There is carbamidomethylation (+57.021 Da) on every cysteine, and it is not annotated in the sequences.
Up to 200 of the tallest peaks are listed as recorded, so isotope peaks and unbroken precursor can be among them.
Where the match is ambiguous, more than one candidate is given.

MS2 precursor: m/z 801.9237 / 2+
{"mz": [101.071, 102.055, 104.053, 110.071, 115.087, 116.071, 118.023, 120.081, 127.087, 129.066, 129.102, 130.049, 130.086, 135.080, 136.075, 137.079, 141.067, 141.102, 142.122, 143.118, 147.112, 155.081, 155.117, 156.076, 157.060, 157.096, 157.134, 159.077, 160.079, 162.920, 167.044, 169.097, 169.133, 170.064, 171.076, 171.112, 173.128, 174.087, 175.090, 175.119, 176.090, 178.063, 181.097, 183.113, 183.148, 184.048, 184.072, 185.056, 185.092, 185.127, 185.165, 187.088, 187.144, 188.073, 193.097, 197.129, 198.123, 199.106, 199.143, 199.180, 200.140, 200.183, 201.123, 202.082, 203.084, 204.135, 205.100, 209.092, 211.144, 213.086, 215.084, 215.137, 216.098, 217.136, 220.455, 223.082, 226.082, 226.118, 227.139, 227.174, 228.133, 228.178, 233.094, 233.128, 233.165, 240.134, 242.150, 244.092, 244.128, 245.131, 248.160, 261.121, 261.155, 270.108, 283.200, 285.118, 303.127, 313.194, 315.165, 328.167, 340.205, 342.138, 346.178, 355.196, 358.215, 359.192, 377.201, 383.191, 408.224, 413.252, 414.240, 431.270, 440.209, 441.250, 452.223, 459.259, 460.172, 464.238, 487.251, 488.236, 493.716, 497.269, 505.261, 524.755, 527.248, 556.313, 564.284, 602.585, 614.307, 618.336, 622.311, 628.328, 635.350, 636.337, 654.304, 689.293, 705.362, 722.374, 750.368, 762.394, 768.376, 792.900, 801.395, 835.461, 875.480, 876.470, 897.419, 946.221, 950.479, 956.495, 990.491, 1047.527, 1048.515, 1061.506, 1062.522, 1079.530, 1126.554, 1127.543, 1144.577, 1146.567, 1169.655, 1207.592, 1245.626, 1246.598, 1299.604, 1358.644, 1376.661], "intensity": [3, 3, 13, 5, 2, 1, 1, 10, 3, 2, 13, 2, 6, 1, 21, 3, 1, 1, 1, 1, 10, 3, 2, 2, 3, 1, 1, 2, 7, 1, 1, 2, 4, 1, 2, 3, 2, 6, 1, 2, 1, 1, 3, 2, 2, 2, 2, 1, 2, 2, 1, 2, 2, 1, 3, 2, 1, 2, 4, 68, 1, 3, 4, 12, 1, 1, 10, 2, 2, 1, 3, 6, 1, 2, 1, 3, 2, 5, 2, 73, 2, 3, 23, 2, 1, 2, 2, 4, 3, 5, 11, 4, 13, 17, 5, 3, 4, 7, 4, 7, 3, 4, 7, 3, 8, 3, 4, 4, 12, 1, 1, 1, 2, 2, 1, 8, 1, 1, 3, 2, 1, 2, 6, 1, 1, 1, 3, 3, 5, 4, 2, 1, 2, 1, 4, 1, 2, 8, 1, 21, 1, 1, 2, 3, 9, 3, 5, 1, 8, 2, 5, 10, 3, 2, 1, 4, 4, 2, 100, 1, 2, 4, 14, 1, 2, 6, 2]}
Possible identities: {"LLMTPGDLGSLQE[Methyl]SK": "50%"}
Observed mass: 1601.833 Da
Explained peaks: 1144.577 [y11]; 227.174 [b2]; 199.180 [a2]; 233.094 [internal-MT]; 762.394 [y7]; 270.108 [internal-PGD]; 1245.626 [y12]; 129.102 [y1-H2O]; 104.053 [imm. M]; 147.112 [y1]; 205.100 [internal-MT-CO]; 1047.527 [y10]; 875.480 [y8]; 358.215 [b3]; 459.259 [b4]; 346.178 [internal-LMT]; 328.167 [internal-LMT-H2O]; 130.086 [y1-NH3]; 505.261 [y4]; 1358.644 [y13-H2O]; 614.307 [y12-H2O^2+]; 245.131 [internal-LM]; 377.201 [y3]; 618.336 [y5]; 383.191 [internal-PGDL]; 201.123 [internal-SL]; 155.081 [internal-PG]; 359.192 [y3-H2O]; 215.084 [internal-MT-H2O]; 101.071 [imm. Q]; 181.097 [internal-TP-H2O]; 228.178 [b2 13C]; 200.183 [a2 13C]; 171.112 [internal-LG]; 487.251 [y4-H2O]; 340.205 [b3-H2O]; 127.087 [internal-PG-CO]; 564.284 [y11-NH3^2+]; 242.150 [internal-LQ]; 183.113 [internal-SL-H2O]; 173.128 [internal-SL-CO]; 199.106 [internal-TP]; 440.209 [internal-PGDLG]; 1127.543 [y11-NH3]; 217.136 [internal-LM-CO]; 441.250 [b4-H2O]; 488.236 [y4-NH3]; 1376.661 [y13]; 143.118 [internal-LG-CO]; 556.313 [b5]; 431.270 [a4]

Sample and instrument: Species sampled: Saccharomycopsis capsularis. Experimental condition: strain: NRRL Y-17639; genotype: wild type; material: cells; medium: YPD agar; time: vegetative growth, 3 days. Cleaved with trypsin. Spectra were acquired on Q Exactive. Where isotope peaks gave a fragment's charge, it was converted to its singly charged m/z.